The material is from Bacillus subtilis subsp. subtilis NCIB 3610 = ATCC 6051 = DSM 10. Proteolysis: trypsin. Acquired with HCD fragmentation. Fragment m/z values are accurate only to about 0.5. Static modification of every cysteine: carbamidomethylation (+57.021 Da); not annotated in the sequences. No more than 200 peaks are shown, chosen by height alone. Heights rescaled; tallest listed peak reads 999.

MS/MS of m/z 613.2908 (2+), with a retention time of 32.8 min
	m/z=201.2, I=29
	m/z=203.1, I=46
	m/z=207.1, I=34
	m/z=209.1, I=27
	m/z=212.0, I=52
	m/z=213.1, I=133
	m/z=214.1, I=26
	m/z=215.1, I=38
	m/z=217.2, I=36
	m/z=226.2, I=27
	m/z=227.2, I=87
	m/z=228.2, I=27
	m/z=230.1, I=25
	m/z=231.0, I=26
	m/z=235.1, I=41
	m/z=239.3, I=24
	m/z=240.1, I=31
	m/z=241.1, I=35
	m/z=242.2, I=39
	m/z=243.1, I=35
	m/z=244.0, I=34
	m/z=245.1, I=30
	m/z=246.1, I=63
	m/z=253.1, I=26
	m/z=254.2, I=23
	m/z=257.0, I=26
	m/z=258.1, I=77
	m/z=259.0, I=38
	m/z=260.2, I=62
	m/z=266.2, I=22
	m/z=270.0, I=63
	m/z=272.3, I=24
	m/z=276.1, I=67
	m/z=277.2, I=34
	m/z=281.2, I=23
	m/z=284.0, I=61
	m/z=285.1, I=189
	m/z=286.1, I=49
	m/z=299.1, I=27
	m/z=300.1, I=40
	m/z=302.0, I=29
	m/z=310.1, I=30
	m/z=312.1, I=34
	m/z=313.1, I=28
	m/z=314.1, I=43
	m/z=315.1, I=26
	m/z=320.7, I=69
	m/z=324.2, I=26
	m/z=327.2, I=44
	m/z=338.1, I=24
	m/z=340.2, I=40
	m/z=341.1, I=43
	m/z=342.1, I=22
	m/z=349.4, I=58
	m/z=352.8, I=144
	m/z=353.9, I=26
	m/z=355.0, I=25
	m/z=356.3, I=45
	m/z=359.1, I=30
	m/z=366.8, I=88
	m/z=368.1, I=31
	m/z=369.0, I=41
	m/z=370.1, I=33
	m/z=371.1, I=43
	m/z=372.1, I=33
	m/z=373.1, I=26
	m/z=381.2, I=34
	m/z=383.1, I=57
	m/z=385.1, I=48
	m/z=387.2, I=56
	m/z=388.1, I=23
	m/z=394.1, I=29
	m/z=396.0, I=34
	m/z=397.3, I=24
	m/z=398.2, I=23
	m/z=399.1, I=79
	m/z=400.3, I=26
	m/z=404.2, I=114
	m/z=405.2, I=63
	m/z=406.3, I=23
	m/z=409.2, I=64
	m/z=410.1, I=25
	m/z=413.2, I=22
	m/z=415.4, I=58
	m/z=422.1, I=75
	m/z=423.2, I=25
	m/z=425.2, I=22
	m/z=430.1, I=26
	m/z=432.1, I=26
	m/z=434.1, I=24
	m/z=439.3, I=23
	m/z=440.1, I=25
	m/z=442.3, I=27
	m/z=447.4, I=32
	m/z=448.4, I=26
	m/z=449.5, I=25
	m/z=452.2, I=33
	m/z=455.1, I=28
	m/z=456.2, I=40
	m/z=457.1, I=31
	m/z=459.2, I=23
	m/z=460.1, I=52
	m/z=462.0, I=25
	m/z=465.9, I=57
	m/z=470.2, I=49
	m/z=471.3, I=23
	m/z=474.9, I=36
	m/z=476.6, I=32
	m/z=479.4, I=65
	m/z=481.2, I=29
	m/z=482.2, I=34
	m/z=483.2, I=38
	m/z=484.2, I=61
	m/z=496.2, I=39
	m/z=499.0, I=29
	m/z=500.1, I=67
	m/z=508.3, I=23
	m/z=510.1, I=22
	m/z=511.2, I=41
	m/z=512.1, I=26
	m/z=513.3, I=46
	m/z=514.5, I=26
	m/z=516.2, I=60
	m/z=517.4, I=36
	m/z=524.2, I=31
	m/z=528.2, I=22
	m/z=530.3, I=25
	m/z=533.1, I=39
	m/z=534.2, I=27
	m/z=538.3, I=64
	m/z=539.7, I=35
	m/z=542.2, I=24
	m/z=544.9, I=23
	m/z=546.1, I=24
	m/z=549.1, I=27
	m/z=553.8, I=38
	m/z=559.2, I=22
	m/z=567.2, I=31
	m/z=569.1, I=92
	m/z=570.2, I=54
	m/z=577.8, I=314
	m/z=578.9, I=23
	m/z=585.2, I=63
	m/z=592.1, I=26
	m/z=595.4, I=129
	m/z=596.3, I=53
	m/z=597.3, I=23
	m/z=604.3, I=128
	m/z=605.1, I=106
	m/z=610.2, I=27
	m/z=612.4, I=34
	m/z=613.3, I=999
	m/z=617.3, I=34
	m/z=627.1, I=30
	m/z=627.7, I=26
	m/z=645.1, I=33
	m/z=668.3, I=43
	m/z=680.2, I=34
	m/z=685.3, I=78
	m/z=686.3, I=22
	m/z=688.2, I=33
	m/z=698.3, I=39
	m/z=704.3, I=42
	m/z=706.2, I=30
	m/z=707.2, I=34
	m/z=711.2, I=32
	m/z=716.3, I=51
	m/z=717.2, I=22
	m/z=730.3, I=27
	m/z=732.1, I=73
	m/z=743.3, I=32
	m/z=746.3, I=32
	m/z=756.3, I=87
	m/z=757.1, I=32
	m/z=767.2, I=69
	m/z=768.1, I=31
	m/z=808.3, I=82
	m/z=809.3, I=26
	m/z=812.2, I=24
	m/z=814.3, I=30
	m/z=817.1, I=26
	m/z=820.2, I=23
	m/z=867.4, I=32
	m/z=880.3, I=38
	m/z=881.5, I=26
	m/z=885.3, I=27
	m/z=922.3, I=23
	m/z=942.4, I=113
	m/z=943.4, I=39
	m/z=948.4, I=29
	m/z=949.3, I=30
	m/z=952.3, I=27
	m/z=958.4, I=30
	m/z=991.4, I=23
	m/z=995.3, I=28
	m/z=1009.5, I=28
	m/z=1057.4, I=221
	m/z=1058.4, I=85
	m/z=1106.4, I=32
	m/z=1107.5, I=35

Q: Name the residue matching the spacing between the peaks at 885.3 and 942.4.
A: A difference of 57.1 is observed; it matches glycine (G), residue mass 57.0.

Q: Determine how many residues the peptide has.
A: Peptide length = 11 residues.

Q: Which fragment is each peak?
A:
m/z 246.1: y2+
m/z 409.2: y3+
m/z 538.3: y4+
m/z 685.3: y5+
m/z 756.3: y6+
m/z 885.3: y7+
m/z 942.4: y8+
m/z 1057.4: y9+
m/z 577.8: y10++
m/z 284.0: b3+
m/z 341.1: b4+
m/z 470.2: b5+
m/z 688.2: b7+
m/z 266.2: b3-H2O+
m/z 604.3: parent-H2O++
m/z 686.3: y5+ M+1
m/z 757.1: y6+ M+1
m/z 943.4: y8+ M+1
m/z 1058.4: y9+ M+1

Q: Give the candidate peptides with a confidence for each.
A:
1. APDGEAFEYVK (prob. 0.99)

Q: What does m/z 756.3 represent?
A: Assignment for m/z 756.3: y6+, i.e. the last 6 residues (AFEYVK), charge 1+.

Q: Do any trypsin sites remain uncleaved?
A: Count: 0.